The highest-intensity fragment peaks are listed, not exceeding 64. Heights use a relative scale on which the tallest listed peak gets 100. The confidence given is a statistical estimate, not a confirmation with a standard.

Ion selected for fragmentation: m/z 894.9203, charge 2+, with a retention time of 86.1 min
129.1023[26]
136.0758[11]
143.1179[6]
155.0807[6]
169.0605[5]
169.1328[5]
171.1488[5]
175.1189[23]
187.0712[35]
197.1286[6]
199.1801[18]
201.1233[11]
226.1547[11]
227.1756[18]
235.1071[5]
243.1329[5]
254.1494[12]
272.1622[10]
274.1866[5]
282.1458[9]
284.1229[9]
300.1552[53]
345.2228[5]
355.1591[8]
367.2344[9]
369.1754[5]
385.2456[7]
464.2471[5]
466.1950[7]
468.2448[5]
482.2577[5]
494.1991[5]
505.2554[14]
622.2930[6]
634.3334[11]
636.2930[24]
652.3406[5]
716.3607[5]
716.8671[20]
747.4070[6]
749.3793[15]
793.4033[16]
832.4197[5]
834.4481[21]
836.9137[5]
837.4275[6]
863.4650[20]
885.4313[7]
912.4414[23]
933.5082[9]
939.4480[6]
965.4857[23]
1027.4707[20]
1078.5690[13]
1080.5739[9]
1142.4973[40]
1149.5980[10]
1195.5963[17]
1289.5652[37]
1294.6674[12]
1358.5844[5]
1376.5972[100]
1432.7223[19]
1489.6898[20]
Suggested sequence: EGLISFDDYIMC(+57.02)AVR (0.99)
Mods: carbamidomethylation on C12; Molecular formula: C78H121N19O25S2; Monoisotopic mass: 1787.8222 Da; Precursor mass error: +2.1 ppm; Explained intensity: 56%; Bonds covered: 13 of 14; Observed mass: 1787.826 Da; Order taken from the database: E1-G2
Fragment assignments: 1376.5972: y11, 300.1552: b3, 1142.4973: y9, 1289.5652: y10, 187.0712: b2, 636.2930: y5, 912.4414: y7, 175.1189: y1, 1027.4707: y8, 1489.6898: y12, 227.1756: internal-LI, 199.1801: internal-LI-CO, 749.3793: y6, 505.2554: y4, 136.0758: imm Y, 201.1233: internal-IS, 272.1622: a3, 282.1458: b3-H2O, 169.0605: b2-H2O, 274.1866: y2, 345.2228: y3, 1358.5844: y11-H2O, 482.2577: b5-H2O, 235.1071: internal-SF

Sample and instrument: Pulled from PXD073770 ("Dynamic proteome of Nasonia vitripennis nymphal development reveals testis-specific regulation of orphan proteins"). Biological source: Nasonia vitripennis. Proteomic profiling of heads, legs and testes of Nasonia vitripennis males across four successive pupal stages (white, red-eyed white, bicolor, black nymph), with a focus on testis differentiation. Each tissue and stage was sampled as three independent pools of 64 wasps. Enzyme used for proteolysis: trypsin. Instrument | Q Exactive HF.